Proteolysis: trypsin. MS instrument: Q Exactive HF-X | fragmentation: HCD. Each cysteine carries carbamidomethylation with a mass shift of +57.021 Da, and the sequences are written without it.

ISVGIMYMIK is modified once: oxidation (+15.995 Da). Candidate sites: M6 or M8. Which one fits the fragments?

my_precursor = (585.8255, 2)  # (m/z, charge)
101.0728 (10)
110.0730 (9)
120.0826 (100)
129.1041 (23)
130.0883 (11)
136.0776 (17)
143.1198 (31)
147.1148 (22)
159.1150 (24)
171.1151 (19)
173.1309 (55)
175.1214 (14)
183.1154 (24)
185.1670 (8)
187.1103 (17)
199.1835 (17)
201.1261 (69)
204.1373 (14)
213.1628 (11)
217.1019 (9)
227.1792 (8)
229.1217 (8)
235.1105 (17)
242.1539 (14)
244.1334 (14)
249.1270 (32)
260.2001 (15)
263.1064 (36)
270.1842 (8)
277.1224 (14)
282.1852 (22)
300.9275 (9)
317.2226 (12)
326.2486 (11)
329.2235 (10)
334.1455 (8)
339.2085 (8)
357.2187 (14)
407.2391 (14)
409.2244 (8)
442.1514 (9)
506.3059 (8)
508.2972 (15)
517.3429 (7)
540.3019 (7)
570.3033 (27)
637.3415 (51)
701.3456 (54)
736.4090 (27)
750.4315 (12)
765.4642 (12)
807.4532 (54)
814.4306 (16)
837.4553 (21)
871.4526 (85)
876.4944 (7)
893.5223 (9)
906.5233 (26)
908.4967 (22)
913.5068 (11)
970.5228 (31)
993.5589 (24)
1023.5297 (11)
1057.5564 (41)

The evidence from y3 at 407.2391 and y4 at 570.3033 fits M8 and not M6. M8 is the modified position, so the peptide reads ISVGIMYM(+15.99)IK.

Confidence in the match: confident, 99%
Peak annotations: 129.1041 -> y1-H2O, 130.0883 -> y1-NH3, 136.0776 -> imm(Y), 147.1148 -> y1, 173.1309 -> a2, 183.1154 -> b2-H2O, 201.1261 -> b2, 244.1334 -> int SVG, 260.2001 -> y2, 270.1842 -> int VGI, 282.1852 -> b3-H2O, 329.2235 -> a4, 339.2085 -> b4-H2O, 357.2187 -> b4, 407.2391 -> y3, 442.1514 -> int MYM(+15.99), 506.3059 -> y4-CH4SO, 570.3033 -> y4, 701.3456 -> y5, 750.4315 -> y6-CH4SO, 807.4532 -> y7-CH4SO, 814.4306 -> y6, 871.4526 -> y7, 906.5233 -> y8-CH4SO, 970.5228 -> y8, 993.5589 -> y9-CH4SO, 1057.5564 -> y9
Further peaks fit a co-eluting peptide: FEQTFSILGK [z=2] - 204.1373 -> y2, 277.1224 -> b2, 317.2226 -> y3, 517.3429 -> y5, 765.4642 -> y7, 893.5223 -> y8, 1023.5297 -> b9